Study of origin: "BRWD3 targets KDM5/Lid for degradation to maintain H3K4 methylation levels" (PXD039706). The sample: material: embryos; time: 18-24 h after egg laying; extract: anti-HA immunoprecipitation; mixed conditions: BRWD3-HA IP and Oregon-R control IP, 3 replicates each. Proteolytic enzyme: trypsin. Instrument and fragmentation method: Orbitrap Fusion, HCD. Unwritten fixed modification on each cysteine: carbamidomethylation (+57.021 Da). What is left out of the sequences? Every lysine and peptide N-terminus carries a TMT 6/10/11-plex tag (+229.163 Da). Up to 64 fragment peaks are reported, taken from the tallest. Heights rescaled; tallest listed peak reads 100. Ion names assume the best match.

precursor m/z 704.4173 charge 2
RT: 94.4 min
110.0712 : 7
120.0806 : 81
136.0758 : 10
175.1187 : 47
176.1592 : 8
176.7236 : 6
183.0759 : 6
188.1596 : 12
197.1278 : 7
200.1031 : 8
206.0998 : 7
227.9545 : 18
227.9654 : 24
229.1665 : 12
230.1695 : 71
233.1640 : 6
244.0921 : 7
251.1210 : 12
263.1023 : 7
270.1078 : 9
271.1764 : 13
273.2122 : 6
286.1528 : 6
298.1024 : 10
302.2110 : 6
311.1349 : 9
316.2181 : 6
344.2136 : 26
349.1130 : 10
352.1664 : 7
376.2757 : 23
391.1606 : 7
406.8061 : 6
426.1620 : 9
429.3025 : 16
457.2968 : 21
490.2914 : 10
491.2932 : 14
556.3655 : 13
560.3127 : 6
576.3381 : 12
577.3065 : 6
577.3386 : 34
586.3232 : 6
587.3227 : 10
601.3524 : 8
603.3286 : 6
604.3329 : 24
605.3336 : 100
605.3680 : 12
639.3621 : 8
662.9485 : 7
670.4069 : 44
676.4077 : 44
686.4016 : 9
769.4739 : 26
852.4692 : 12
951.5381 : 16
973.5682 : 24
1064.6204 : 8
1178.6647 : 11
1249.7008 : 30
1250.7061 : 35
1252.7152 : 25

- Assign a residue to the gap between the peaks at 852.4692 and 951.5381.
  Delta = 99.0689; match: valine (V) (residue mass 99.0684).

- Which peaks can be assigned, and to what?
  175.1187 y1
639.3621 y5
852.4692 y7
951.5381 y8
1064.6204 y9
344.2136 b1
457.2968 b2
556.3655 b3
670.4069 b4
769.4739 b5
973.5682 b7
271.1764 y2-NH3
316.2181 a1
429.3025 a2
352.1664 internal FGF
120.0806 imm. F
230.1695 intact tag

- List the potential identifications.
  NIVNVFGFLR (confidence 99%)

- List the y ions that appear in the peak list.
  y1, y5, y7, y8 and y9.